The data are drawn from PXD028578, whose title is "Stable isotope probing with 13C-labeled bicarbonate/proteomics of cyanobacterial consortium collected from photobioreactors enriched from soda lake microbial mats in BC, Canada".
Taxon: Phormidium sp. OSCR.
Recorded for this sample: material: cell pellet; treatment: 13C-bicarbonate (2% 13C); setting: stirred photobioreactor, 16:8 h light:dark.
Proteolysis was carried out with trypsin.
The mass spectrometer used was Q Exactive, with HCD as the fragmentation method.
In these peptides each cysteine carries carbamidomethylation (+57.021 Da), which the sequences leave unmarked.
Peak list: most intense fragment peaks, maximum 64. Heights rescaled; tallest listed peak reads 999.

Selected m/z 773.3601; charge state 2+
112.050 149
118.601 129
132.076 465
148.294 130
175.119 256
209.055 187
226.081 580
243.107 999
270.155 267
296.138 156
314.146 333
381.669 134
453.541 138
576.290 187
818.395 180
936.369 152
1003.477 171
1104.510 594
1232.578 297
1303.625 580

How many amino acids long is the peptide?
13 residues long.

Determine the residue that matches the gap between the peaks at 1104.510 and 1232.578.
Observed 128.068, residue mass 128.059, matched to glutamine (Q).

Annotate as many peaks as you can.
243.107 [b2], 1104.510 [y9], 226.081 [b2-17], 1303.625 [y11], 314.146 [b3], 1232.578 [y10], 175.119 [y1], 576.290 [y4], 818.395 [y6], 1003.477 [y8], 296.138 [b3-18]

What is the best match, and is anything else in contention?
NQAQTNANQWQSR
Match confidence: 0.99